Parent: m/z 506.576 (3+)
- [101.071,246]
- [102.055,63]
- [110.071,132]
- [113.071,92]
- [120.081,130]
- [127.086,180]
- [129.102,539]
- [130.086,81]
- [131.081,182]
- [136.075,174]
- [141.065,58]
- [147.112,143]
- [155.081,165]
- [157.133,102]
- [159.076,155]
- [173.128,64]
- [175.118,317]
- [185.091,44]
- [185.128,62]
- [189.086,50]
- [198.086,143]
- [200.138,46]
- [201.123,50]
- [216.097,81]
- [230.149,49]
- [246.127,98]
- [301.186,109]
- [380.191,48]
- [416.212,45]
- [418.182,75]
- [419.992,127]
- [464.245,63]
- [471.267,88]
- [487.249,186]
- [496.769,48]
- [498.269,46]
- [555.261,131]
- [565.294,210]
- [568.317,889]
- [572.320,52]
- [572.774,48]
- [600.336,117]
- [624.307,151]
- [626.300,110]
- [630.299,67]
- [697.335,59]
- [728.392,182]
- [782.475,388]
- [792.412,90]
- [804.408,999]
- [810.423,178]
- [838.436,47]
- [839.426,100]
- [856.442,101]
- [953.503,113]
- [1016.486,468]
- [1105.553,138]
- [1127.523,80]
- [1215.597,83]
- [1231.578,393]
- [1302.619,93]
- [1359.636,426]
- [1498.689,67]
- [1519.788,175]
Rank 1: GTGASQPDPNRFDR (prob. 99%)
PTMs: none
Formula: C62H96N22O23
Monoisotopic mass: 1516.7019 Da
Backbone bonds with an ion: 7 of 13
Source protein: Transient receptor potential cation channel subfamily V member 2 (TRPV2, Q9Y5S1)
Species: Homo sapiens
Stretches of unproven order: G1-T2, P7-D8, P9-D13
Assigned peaks: y6 804.408, y8 1016.486, y12 1359.636, y10 1231.578, y1 175.118, immonium Q 101.071, a2 131.081, b2 159.076, b3-H2O 198.086, immonium F 120.081, y11 1302.619, b3 216.097, y9-NH3 1127.523, internal PNRFD 630.299, b2-H2O 141.065, y9++ 572.774

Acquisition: The material is from Homo sapiens. The proteins had been digested by trypsin. The mass spectrometer was Q Exactive. Note that fragments of known charge are reported as if singly charged.